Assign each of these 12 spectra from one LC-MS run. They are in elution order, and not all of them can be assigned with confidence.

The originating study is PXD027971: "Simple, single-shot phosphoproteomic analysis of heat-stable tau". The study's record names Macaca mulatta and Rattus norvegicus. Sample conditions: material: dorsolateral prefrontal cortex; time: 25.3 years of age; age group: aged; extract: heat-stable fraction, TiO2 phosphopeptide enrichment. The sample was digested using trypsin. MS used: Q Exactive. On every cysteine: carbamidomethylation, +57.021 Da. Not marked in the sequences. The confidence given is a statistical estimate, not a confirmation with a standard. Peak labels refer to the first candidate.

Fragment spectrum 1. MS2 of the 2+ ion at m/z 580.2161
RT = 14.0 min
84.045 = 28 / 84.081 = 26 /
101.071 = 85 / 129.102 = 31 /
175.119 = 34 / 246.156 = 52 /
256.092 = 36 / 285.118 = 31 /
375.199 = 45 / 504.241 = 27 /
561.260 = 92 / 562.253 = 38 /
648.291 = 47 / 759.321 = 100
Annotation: 175.119 y1, 246.156 y2, 375.199 y3, 504.241 y4, 561.260 y5, 648.291 y6, 759.321 y7-H2O, 285.118 b3-H3PO4, 84.045 Imm-E-H2O, 101.071 Imm-Q
Proposed sequence: SS[+79.9663]QESGEEAR
Match probability: 75%
Could also be: S[+79.9663]SQESGEEAR 20%

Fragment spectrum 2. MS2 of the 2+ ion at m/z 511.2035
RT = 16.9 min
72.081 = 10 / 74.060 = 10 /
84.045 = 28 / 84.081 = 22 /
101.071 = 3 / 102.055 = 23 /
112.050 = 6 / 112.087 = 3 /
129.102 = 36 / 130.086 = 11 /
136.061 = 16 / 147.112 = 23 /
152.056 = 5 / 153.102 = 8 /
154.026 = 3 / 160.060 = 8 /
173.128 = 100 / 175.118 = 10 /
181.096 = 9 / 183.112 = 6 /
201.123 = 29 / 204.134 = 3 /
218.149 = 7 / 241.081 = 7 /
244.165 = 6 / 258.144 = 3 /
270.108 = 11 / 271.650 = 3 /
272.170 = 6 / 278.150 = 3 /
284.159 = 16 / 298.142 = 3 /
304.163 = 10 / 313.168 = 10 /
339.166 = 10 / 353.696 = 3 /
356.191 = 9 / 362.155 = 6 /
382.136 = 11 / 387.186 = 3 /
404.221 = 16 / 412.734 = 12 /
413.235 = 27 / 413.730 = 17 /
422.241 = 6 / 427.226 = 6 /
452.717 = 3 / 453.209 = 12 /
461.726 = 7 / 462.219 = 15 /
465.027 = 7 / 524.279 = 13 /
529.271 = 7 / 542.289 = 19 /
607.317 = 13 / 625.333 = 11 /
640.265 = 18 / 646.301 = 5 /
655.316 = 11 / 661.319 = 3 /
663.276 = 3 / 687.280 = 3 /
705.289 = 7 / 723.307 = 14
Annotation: 147.112 y1, 218.149 y2, 640.265 y6, 201.123 b2, 382.136 b3, 129.102 y1-H2O, 130.086 y1-NH3, 542.289 y6-H3PO4, 271.650 y6-H3PO4^2, 723.307 y7-H3PO4, 362.155 y7-H3PO4^2, 183.112 b2-H2O, 284.159 b3-H3PO4, 74.060 a1, 173.128 a2, 72.081 Imm-V, 84.081 Imm-K-NH3
Proposed sequence: TVT[+79.9663]PAS[+79.9663]SAK
Match probability: 60%
Could also be: TVT[+79.9663]PASS[+79.9663]AK 40%

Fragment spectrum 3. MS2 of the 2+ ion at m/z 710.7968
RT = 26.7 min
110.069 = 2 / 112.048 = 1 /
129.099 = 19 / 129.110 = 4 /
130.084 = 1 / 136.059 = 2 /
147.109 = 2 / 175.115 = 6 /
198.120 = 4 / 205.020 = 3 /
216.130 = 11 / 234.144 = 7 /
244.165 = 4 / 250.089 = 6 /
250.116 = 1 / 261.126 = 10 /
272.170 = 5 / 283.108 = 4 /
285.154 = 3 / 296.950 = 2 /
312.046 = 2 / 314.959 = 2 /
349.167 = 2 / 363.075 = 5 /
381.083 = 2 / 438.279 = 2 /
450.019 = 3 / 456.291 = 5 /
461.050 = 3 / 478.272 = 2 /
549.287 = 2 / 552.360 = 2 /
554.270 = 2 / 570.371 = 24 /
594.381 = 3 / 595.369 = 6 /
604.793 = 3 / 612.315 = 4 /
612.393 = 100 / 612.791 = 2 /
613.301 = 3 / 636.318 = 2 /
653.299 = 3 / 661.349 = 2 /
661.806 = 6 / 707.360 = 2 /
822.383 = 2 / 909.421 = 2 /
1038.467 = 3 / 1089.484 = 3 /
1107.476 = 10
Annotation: 234.144 y2, 349.167 y3, 549.287 y5, 636.318 y6, 707.360 y7, 822.383 y8, 909.421 y9, 1038.467 y10, 216.130 b2, 130.084 y1-NH3, 1107.476 y11-H3PO4, 285.154 b3-H3PO4, 1089.484 b11-H3PO4, 661.806 precursor-H3PO4^2
Proposed sequence: SKS[+79.9663]ESDASSLDSK
Match probability: 50%
Could also be: S[+79.9663]KSESDASSLDSK 50%

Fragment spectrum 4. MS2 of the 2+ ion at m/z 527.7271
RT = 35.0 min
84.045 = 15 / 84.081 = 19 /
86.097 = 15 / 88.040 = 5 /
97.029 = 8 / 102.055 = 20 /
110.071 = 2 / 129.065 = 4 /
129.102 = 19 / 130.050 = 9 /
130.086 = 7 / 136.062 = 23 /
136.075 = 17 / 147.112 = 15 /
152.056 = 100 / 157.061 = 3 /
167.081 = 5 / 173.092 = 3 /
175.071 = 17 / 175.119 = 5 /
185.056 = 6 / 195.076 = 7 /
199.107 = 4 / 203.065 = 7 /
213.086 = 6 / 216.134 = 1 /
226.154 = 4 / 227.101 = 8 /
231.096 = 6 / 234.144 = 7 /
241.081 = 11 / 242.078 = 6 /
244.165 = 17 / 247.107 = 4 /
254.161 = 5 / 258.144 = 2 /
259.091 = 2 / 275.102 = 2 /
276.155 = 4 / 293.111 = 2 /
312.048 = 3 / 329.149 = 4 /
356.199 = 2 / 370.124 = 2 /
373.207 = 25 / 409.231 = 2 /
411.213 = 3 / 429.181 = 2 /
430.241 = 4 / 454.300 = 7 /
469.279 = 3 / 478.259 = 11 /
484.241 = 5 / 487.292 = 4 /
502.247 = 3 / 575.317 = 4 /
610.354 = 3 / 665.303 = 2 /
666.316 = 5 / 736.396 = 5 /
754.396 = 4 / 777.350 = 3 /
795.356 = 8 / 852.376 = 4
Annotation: 147.112 y1, 244.165 y2, 454.300 y4, 795.356 y7, 852.376 y8, 203.065 b2, 129.102 y1-H2O, 130.086 y1-NH3, 226.154 y2-H2O, 610.354 y6-H3PO4, 777.350 y7-H2O, 185.056 b2-H2O, 242.078 b3-H2O, 88.040 a1, 175.071 a2, 84.081 Imm-K-NH3, 86.097 Imm-L/I
Proposed sequence: DSGSSS[+79.9663]PLPK
Match probability: 70%
Could also be: DSGSS[+79.9663]SPLPK 20%; DSGS[+79.9663]SSPLPK 10%

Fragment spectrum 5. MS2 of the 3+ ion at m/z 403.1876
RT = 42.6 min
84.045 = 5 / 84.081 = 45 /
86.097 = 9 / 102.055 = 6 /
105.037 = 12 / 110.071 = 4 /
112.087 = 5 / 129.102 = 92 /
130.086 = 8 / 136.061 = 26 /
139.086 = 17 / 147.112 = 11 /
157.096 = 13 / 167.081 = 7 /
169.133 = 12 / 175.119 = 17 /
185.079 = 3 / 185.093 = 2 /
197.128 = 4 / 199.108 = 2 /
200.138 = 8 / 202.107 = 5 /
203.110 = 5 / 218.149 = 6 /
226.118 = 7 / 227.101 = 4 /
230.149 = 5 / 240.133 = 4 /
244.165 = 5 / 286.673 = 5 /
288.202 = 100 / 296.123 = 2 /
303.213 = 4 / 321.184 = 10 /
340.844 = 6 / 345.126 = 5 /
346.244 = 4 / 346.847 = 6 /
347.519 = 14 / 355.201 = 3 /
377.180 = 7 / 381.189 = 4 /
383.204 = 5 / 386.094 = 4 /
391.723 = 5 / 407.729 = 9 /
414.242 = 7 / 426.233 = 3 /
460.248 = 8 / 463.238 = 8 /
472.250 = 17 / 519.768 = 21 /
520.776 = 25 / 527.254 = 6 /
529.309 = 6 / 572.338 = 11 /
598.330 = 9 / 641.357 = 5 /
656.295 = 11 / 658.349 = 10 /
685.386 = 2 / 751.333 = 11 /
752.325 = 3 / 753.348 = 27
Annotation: 175.119 y1, 288.202 y2, 460.248 y4, 658.349 y6, 407.729 y7^2, 472.250 y8^2, 520.776 y9^2, 347.519 y9^3, 167.081 b2-H3PO4, 296.123 b3-H3PO4, 383.204 internal PER, 84.045 Imm-E-H2O, 86.097 Imm-L/I, 102.055 Imm-E, 112.087 Imm-R-NH3
Proposed sequence: S[+79.9663]PERPTGDLR
Match probability: 99%

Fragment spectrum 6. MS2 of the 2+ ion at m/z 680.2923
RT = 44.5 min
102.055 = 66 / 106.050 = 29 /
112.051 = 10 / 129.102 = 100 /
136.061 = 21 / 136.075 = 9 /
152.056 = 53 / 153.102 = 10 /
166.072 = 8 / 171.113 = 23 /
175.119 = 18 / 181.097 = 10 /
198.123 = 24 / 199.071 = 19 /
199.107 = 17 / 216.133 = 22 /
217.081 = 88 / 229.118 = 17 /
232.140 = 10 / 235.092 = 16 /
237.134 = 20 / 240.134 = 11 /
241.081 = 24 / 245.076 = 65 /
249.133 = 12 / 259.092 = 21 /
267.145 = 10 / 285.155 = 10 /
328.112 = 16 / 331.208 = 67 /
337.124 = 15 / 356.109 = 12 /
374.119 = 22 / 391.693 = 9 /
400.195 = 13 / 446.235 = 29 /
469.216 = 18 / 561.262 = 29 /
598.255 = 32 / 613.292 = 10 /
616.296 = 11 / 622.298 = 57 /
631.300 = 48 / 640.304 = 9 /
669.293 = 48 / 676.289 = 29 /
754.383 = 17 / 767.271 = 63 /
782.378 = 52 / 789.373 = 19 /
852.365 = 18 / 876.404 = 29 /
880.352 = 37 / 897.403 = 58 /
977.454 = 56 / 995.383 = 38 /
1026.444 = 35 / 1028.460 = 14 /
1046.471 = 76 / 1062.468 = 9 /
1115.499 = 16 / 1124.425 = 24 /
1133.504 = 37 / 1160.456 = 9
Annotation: 175.119 y1, 232.140 y2, 331.208 y3, 446.235 y4, 561.262 y5, 676.289 y6, 789.373 y7, 876.404 y8, 977.454 y9, 216.133 b2, 1046.471 y10-H3PO4, 1133.504 y11-H3PO4, 198.123 b2-H2O, 199.107 b2-NH3, 285.155 b3-H3PO4, 631.300 precursor-H3PO4^2
Proposed sequence: KSS[+79.9663]TSIDDDVGR
Match probability: 95%

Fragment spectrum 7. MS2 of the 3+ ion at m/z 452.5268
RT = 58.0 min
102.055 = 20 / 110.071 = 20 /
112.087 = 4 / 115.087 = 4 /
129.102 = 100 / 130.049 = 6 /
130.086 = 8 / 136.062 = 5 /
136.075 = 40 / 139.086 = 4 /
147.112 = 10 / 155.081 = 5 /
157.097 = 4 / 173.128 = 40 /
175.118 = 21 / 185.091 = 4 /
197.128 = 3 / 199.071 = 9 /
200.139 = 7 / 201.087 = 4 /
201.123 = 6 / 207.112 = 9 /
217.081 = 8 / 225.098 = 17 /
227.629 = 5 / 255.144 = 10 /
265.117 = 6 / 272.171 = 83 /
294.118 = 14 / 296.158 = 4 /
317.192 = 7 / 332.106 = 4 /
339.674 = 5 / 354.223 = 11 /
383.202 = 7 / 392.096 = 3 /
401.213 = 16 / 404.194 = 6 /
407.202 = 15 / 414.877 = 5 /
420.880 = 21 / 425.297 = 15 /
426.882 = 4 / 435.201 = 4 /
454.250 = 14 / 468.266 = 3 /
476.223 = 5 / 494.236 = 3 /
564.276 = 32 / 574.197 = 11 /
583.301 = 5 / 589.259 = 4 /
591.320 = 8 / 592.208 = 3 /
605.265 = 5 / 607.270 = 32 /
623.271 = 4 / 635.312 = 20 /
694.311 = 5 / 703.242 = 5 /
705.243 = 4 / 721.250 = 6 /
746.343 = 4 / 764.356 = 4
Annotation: 175.118 y1, 272.171 y2, 401.213 y3, 564.276 y4, 635.312 y5, 764.356 y6, 225.098 b2, 392.096 b3, 592.208 b5, 721.250 b6, 255.144 y2-NH3, 383.202 y3-H2O, 746.343 y6-H2O, 294.118 b3-H3PO4, 407.202 b4-H3PO4, 494.236 b5-H3PO4, 574.197 b5-H2O, 623.271 b6-H3PO4, 703.242 b6-H2O, 694.311 b7-H3PO4, 173.128 internal LS-CO, 199.071 internal SE-H2O, 201.087 internal EA, 201.123 internal LS, 217.081 internal SE, 102.055 Imm-E, 110.071 Imm-H, 112.087 Imm-R-NH3, 136.075 Imm-Y
Proposed sequence: SHS[+79.9663]LSEAYEPR
Match probability: 98%

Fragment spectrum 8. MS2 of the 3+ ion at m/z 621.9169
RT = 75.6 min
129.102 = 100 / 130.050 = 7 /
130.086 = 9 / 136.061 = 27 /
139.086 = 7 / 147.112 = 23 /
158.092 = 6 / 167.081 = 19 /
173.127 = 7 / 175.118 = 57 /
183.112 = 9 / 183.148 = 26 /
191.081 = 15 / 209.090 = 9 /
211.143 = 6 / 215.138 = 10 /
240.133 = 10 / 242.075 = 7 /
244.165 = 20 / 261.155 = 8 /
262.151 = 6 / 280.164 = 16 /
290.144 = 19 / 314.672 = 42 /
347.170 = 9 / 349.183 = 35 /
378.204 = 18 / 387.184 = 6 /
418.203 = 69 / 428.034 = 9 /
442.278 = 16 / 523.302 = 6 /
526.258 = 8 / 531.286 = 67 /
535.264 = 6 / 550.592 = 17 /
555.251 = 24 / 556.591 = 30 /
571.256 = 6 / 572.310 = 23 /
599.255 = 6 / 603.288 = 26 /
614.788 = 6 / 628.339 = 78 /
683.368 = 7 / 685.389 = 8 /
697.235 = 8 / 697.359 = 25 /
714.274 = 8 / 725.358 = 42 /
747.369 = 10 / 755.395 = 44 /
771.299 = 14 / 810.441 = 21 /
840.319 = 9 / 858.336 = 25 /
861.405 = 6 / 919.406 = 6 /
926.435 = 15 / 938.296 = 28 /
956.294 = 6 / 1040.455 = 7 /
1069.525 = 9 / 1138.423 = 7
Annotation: 175.118 y1, 290.144 y2, 418.203 y3, 531.286 y4, 628.339 y5, 314.672 y5^2, 209.090 b2, 697.235 b6, 158.092 y1-NH3, 697.359 y6-H3PO4, 349.183 y6-H3PO4^2, 810.441 y7-H3PO4, 1069.525 y10-H3PO4, 535.264 y10-H3PO4^2, 191.081 b2-H2O, 599.255 b6-H3PO4, 714.274 b7-H3PO4, 771.299 b8-H3PO4, 858.336 b9-H3PO4, 938.296 b9-H2O, 1138.423 b11-H3PO4, 183.148 internal PL-CO, 211.143 internal PL
Proposed sequence: [-17.0265]-QPS[+79.9663]PSHDGSLS[+79.9663]PLQDR
Match probability: 75%
Could also be: [-17.0265]-QPSPS[+79.9663]HDGSLS[+79.9663]PLQDR 25%

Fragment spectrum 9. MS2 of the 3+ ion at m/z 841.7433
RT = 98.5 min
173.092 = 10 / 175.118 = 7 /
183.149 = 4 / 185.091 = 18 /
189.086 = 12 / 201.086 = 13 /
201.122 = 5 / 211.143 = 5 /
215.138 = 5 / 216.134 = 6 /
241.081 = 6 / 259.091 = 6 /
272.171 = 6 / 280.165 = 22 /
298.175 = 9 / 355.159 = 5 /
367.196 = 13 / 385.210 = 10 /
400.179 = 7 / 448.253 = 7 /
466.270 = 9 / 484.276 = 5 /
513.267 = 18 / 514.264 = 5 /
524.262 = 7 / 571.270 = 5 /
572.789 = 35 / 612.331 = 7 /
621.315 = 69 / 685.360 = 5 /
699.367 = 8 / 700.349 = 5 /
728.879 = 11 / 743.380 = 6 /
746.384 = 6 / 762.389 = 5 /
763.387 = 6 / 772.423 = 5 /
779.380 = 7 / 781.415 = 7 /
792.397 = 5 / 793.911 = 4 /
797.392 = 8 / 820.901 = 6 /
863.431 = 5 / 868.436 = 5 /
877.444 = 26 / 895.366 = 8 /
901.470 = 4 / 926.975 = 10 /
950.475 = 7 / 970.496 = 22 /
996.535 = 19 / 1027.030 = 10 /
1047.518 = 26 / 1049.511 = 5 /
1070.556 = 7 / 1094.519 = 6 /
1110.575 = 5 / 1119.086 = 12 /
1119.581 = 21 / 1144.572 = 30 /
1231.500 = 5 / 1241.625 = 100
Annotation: 175.118 y1, 272.171 y2, 762.389 y6, 863.431 y7, 950.475 y8, 1047.518 y9, 524.262 y9^2, 1144.572 y10, 572.789 y10^2, 1241.625 y11, 621.315 y11^2, 685.360 y12^2, 728.879 y13^2, 189.086 b2, 820.901 y15-H3PO4^2, 877.444 y16-H3PO4^2, 926.975 y17-H3PO4^2, 970.496 y18-H3PO4^2, 1027.030 y19-H3PO4^2, 1070.556 y20-H3PO4^2, 1119.086 y21-H3PO4^2, 355.159 b4-H2O, 185.091 internal PS, 201.122 internal SL, 216.134 internal SK, 280.165 internal PSL-H2O, 298.175 internal PSL, 385.210 internal PSLS, 484.276 internal PSLSV, 1119.581 y21-H3PO4^2 13C
Proposed sequence: STPSLSVLS[+79.9663]DSKPPPSTYQQAPR
Match probability: 98%

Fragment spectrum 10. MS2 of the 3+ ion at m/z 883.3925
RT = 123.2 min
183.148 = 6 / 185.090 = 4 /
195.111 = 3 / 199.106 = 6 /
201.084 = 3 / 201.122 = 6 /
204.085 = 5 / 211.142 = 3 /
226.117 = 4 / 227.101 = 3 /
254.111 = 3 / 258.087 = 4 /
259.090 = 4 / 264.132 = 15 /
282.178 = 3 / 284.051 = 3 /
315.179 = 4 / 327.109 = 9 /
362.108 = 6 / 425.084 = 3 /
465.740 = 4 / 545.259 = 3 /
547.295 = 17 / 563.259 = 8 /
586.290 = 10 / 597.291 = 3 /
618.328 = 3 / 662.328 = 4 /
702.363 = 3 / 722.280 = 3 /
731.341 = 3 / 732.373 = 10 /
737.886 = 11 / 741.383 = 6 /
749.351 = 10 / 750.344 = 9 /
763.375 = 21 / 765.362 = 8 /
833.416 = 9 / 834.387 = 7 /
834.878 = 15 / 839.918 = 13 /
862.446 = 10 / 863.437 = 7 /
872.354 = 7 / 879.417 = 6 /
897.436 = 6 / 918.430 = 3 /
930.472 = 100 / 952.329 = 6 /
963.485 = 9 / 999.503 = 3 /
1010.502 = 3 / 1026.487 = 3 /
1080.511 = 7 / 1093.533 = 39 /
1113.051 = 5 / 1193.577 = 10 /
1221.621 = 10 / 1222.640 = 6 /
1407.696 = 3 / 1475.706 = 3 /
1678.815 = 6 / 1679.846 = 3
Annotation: 547.295 y5, 618.328 y6, 732.373 y7, 833.416 y8, 930.472 y9, 465.740 y9^2, 1093.533 y10, 1221.621 y11, 1407.696 y12, 1678.815 y15, 839.918 y15^2, 258.087 b2, 425.084 b3, 327.109 b3-H3PO4, 872.354 b8-H3PO4, 952.329 b8-H2O, 183.148 internal LP-CO, 185.090 internal PS, 199.106 internal PT, 201.122 internal SL, 211.142 internal LP, 226.117 internal APG, 315.179 internal WK, 362.108 internal PS[+79.9663]P, 586.290 internal PSSWK, 749.351 internal PSSWKY
Proposed sequence: CPS[+79.9663]PTM[+15.9949]SLPSSWKYPTNAPGAFR
Match probability: 98%

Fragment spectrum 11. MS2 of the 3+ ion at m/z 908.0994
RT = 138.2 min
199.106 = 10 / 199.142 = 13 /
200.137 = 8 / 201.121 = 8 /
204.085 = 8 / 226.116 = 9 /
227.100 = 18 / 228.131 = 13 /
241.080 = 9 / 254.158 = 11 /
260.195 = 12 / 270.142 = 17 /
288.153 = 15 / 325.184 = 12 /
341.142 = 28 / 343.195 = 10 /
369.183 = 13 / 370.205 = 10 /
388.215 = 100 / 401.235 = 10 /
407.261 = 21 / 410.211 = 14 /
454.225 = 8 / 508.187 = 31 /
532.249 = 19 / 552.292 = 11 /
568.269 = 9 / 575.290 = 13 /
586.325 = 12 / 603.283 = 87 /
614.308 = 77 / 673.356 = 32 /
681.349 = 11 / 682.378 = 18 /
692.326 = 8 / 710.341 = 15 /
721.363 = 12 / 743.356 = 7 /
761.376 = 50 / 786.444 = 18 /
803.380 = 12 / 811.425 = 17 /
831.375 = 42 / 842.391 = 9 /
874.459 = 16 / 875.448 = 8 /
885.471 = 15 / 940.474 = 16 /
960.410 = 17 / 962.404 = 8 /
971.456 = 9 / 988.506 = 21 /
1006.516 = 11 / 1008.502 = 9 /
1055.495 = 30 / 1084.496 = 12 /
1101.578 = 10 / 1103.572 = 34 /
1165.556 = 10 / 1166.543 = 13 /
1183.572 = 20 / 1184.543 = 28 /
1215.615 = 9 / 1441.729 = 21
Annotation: 388.215 y4, 614.308 y6, 761.376 y7, 874.459 y8, 988.506 y9, 1101.578 y10, 1215.615 y11, 1441.729 y13, 721.363 y13^2, 199.142 b2, 343.195 b4, 370.205 y4-H2O, 325.184 b4-H2O, 1084.496 b13-H3PO4, 1183.572 b14-H3PO4, 270.142 internal PTA, 341.142 internal PEN, 454.225 internal PENL, 568.269 internal PENLN, 681.349 internal PENLNL
Proposed sequence: VVGSMPTAGSAGS[+79.9663]VPENLNLFPEPGSK
Match probability: 30%
Could also be: VVGSMPTAGS[+79.9663]AGSVPENLNLFPEPGSK 30%; VVGSMPT[+79.9663]AGSAGSVPENLNLFPEPGSK 25%

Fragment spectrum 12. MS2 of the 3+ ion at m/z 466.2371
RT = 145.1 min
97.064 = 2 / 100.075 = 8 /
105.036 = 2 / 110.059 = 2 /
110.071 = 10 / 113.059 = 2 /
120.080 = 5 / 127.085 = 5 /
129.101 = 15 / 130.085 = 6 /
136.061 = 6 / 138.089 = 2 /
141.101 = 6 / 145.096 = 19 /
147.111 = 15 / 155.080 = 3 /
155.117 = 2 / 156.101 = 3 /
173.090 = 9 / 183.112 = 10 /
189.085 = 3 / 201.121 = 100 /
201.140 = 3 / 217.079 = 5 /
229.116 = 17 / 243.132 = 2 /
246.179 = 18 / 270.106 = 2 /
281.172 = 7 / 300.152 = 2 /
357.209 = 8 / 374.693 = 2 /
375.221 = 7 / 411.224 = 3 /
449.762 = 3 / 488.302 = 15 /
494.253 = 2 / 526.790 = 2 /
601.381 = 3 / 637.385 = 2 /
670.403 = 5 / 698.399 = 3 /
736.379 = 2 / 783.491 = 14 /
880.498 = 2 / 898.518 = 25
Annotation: 147.111 y1, 246.179 y2, 375.221 y3, 488.302 y4, 601.381 y5, 229.116 b2, 300.152 b3, 129.101 y1-H2O, 130.085 y1-NH3, 357.209 y3-H2O, 670.403 y6-H3PO4, 783.491 y7-H3PO4, 898.518 y8-H3PO4, 449.762 y8-H3PO4^2, 201.121 a2, 145.096 internal AT-CO, 155.080 internal AT-H2O, 173.090 internal AT, 189.085 internal TD-CO, 217.079 internal TD, 243.132 internal IE
Proposed sequence: DLATDLS[+79.9663]LIEVK
Match probability: 99%